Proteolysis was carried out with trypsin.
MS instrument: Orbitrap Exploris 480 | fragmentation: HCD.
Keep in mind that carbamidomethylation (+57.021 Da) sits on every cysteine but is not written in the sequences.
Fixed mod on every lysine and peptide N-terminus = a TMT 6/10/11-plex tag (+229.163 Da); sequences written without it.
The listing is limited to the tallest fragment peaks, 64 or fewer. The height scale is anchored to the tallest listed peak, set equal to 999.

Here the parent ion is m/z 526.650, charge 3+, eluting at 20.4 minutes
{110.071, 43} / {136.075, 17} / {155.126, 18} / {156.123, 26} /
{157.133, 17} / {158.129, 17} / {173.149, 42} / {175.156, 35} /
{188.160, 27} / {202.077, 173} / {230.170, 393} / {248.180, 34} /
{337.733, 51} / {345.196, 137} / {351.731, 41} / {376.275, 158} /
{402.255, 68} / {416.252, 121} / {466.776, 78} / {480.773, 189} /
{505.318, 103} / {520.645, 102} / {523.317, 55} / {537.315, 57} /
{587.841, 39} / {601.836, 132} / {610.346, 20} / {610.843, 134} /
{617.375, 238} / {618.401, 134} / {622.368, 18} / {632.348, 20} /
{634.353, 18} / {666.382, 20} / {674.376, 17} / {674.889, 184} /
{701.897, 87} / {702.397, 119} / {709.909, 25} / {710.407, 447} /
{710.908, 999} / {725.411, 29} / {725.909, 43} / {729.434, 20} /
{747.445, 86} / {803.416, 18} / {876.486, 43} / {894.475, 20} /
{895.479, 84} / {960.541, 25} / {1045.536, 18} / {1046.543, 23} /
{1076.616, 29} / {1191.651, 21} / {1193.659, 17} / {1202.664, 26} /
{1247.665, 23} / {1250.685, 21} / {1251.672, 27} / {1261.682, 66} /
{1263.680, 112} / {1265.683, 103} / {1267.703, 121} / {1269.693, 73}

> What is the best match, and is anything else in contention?
DKEELEK - almost certain

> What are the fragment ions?
230.17: whole tag; 617.38: y6^2; 480.77: b4^2; 376.28: y1; 345.20: b1; 618.40: y3; 601.84: b6^2; 416.25: b3^2; 505.32: y2; 520.65: precursor-H2O^3; 747.45: y4; 537.32: b5^2; 876.49: y5; 351.73: b2^2; 1202.66: b6; 960.54: b4; 729.43: y4-H2O